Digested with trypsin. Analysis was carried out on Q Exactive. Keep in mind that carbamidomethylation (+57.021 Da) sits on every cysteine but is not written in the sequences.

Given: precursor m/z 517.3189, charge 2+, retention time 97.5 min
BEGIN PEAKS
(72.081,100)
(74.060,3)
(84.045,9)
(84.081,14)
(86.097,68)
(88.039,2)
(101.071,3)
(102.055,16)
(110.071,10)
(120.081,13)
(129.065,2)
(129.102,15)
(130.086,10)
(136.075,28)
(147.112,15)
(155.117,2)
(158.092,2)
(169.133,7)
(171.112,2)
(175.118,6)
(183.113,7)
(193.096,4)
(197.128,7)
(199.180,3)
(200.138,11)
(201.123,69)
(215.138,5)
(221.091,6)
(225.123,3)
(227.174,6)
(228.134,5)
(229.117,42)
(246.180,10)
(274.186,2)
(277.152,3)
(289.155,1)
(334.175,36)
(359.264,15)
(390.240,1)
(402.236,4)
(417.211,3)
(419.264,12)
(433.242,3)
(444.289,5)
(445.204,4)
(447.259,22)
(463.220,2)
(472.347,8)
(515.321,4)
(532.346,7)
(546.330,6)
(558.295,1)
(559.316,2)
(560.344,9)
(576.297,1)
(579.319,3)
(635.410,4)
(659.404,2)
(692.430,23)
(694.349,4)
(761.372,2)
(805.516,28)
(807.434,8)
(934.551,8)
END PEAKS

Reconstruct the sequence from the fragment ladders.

Taking the precursor at m/z 517.3189 with its charge of 2+, we get a neutral mass of 1032.623 Da.

In the y series, reading runs from the C-terminus and begins at water plus a proton (19.018):
y1 147.112: +128.094 = K
y2 246.180: +99.068 = V
y3 359.264: +113.084 = L/I
y4 472.347: +113.083 = L/I
y5 635.410: +163.063 = Y
y6 692.430: +57.020 = G
y7 805.516: +113.086 = L/I
y8 934.551: +129.035 = E
From the end of the y ladder to the whole peptide (MH+): 99.08 = V

Assigned peptide VELGYLLVK, theoretical mass 1032.622 Da. The ladders do not distinguish L from I.

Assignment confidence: firm
Peaks accounted for:
y1+ +K	147.112
y2+ +V	246.180
y3+ +L	359.264
y4+ +L	472.347
y5+ +Y	635.410
y6+ +G	692.430
y7+ +L	805.516
y8+ +E	934.551
b2+ +VE	229.117
y1-H2O+	129.102
y1-NH3+	130.086
a2+	201.123
internal-LG	171.112
internal-GY-CO	193.096
internal-LL-CO	199.180
internal-GY	221.091
internal-LL	227.174
internal-YL	277.152
internal-LGY	334.175
internal-YLL	390.240
internal-LGYL	447.259
internal-ELGY	463.220
imm V	72.081
imm E-H2O	84.045
imm K-NH3	84.081
imm L/I	86.097
imm E	102.055
imm Y	136.075